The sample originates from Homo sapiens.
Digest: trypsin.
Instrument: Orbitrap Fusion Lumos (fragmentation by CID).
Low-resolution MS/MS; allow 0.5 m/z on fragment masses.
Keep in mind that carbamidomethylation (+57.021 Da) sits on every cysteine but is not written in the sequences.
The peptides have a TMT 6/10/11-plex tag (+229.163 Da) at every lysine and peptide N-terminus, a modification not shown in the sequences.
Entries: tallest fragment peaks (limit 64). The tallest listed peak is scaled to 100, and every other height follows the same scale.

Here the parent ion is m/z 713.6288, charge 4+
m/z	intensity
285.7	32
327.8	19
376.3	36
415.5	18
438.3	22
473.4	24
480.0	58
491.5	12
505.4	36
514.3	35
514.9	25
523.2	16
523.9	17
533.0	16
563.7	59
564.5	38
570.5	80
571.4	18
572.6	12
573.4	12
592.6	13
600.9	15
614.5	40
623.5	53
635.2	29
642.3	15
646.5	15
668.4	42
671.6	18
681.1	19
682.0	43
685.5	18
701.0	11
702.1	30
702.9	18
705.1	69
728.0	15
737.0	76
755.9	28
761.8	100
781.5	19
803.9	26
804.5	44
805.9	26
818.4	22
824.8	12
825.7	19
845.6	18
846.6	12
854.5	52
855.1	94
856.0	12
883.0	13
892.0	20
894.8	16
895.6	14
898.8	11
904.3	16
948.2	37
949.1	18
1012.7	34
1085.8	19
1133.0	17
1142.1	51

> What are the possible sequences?
1) AHPFFESVTWENLHQQTPPK: 0.99

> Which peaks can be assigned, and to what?
y3 2+ 285.7, y1 376.3, b5 2+ 415.5, b2 438.3, y2 473.4, b6 2+ 480.0, b7 2+ 523.2, y7 2+ 533.0, y3 570.5, y3 isotope 571.4, b9 2+ 623.5, y9 2+ 646.5, y4 671.6, b16 3+ 728.0, b17 3+ 761.8, y11 2+ 803.9, y12 2+ 854.5, b13 2+ 894.8, y13 2+ 904.3, y16 2+ 1085.8

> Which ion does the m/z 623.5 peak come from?
At m/z 623.5 the ion is b9 2+, which denotes the first 9 residues (AHPFFESVT), charge 2+.

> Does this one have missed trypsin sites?
Zero missed sites.

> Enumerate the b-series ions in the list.
b2, b5, b6, b7, b9, b13, b16 and b17.

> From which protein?
3-phosphoinositide-dependent protein kinase 1 (PDPK1, O15530), residues 338 to 357 (other genes whose proteins hold it: 1).